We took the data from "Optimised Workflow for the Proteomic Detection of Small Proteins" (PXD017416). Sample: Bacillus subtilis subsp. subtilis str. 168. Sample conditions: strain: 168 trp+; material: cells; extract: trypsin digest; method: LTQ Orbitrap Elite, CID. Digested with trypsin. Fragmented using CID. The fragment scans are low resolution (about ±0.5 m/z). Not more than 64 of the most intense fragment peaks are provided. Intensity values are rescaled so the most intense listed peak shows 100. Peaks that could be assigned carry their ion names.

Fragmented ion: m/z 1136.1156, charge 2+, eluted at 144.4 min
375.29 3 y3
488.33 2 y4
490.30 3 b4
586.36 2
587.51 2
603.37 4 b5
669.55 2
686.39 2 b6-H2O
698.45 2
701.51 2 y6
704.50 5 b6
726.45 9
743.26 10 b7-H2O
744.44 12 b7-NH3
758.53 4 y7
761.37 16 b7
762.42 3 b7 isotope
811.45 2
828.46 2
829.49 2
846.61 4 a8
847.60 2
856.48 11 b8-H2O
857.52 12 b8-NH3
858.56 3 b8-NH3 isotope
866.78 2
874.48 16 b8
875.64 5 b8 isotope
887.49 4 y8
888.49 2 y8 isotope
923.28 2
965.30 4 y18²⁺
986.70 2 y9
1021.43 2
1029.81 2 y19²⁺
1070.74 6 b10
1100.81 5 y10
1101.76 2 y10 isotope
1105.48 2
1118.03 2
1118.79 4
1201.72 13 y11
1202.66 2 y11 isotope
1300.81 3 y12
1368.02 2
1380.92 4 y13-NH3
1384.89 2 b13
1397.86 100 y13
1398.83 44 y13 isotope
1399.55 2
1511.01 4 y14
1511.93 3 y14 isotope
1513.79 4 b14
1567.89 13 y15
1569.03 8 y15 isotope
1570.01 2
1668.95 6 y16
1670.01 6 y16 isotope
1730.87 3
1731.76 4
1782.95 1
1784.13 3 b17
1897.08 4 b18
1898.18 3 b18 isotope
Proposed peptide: [+57.0215]-GVEFLTGLPVTNVEGNVIDLK, probability 65%